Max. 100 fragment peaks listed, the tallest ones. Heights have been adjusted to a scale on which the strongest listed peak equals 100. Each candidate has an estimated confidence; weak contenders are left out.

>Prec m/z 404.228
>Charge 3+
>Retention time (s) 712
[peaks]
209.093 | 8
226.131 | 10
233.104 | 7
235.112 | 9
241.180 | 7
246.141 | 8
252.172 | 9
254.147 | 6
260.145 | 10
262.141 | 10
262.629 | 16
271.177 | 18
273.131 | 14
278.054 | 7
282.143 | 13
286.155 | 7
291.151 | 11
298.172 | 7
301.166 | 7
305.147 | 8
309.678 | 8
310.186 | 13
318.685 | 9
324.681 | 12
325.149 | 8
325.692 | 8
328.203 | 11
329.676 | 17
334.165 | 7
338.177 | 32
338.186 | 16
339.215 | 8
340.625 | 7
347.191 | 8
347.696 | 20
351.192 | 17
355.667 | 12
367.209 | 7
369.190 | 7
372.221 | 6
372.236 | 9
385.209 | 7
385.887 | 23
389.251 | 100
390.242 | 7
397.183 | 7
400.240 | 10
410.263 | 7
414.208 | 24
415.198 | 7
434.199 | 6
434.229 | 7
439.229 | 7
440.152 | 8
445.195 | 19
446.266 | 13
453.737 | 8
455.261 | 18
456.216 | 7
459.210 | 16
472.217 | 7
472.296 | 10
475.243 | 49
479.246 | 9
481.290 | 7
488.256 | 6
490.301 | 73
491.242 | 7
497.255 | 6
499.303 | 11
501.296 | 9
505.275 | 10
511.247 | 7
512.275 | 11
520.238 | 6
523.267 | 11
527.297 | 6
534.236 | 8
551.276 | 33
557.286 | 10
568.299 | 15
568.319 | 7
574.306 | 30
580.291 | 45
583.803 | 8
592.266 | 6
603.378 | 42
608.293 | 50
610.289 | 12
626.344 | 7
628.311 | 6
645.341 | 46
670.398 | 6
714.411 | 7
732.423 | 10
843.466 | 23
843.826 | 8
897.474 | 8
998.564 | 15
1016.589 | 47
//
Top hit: GHRQELTTIR
ID confidence: 99%
Mods: none
Matched intensity: 33%
Protein match: Large ribosomal subunit protein bL21 (rplU, Q8VW57)
Species: Brucella abortus
Measured neutral mass: 1209.662 Da
Fragment matches: 271.177 is y2-NH3, 334.165 is b3-NH3, 351.192 is b3, 372.221 is y3-NH3, 389.251 is y3, 414.208 is int. RQE, 472.296 is y4-H2O, 479.246 is b4, 490.301 is y4, 527.297 is int. RQEL, 568.319 is y9-H2O²⁺, 603.378 is y5, 608.293 is b5, 714.411 is y6-H2O, 732.423 is y6, 843.466 is y7-NH3, 998.564 is y8-H2O, 1016.589 is y8

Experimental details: The material is from Brucella abortus. Sample conditions: material: cell lysate; extract: Strep-tag affinity pull-down of MpcA (MagStrep XT beads). Cleavage enzyme: trypsin. Instrument: timsTOF Pro.